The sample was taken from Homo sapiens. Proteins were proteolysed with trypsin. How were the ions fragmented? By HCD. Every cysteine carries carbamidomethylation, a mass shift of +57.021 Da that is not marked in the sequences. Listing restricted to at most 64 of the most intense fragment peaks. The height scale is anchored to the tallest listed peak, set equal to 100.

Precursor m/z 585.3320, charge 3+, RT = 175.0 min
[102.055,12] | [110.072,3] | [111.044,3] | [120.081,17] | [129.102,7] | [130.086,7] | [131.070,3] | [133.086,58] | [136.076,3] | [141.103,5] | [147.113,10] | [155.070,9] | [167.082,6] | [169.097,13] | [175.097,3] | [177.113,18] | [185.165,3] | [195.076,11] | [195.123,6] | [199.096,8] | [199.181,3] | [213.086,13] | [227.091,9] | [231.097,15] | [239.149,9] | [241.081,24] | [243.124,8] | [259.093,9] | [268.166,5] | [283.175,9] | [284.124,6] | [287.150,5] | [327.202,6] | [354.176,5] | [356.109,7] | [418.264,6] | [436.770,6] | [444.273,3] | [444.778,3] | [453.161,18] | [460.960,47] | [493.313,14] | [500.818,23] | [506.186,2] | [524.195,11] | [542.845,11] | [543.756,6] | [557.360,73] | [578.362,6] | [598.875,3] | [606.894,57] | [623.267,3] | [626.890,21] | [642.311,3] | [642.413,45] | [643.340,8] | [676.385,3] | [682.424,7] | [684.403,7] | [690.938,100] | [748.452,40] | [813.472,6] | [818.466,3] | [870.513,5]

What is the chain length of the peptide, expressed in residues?
The peptide has 15 residues.

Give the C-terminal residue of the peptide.
Lysine (K)

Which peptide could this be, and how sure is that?
EEDPAVLISEVLRRK - confident, 99%

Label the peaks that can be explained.
a1 102.055
y1-H2O 129.102
y1-NH3 130.086
int(PA-CO) 141.103
y1 147.113
int(PA) 169.097
int(DP) 213.086
a2 231.097
b2-H2O 241.081
b2 259.093
int(PAV) 268.166
int(DPA) 284.124
b3-H2O 356.109
y7++ 444.273
y7++ isotope 444.778
b4-H2O 453.161
y12+++ 460.960
y8++ 500.818
b5-H2O 524.195
y9++ 557.360
y10++ 606.894
b6-H2O 623.267
y11++ 642.413
y12-NH3++ 682.424
y12++ 690.938
y13++ 748.452
y7-NH3 870.513